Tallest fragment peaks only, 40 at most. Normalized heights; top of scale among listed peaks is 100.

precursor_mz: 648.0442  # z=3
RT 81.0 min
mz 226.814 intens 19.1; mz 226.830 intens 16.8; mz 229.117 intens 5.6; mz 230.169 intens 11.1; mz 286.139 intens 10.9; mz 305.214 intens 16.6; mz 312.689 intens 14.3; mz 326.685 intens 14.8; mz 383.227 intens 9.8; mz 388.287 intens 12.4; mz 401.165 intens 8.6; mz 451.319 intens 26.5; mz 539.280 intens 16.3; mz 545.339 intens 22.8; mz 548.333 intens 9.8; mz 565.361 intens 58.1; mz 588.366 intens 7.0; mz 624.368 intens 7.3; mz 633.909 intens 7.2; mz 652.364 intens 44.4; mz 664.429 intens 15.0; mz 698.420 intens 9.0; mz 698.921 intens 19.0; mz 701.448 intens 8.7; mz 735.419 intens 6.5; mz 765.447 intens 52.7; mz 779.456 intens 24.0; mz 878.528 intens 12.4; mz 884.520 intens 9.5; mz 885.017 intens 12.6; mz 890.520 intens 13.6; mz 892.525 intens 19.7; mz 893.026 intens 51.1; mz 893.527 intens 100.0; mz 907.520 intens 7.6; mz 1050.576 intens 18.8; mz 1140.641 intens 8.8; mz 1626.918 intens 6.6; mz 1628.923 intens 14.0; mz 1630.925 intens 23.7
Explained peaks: 451.319 (y1), 565.361 (y2), 664.429 (y3), 779.456 (y4), 539.280 (b2), 652.364 (b3), 765.447 (b4), 878.528 (b5), 1050.576 (b7), 548.333 (y2-NH3), 588.366 (b3-CH4SO), 701.448 (b4-CH4SO), 624.368 (a3), 286.139 (LDG internal), 401.165 (DGLD internal), 305.214 (cleaved tag)
Leading candidate: (+304.21)-M(+15.99)SILLDGLDVNK(+304.21) - confident, 99%
Modifications: a TMTpro tag on the N-terminus, oxidation on M1 and a TMTpro tag on K12; Monoisotopic mass: 1941.1102 Da; Explained intensity: 44%; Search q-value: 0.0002; Protein: Adenylosuccinate lyase (purB, Q6MLQ8); Taxon: Bdellovibrio bacteriovorus; Observed mass: 1941.111 Da; Stretches of unproven order: M1-S2, D6-G7

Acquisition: Sample: Bdellovibrio bacteriovorus HD100. Sample details: strain: HD100 and K-12 MG1655; material: cell pellet; genotype: wild type; medium: Ca/HEPES buffer. Digestion protease: trypsin. Instrument: Orbitrap Fusion Lumos.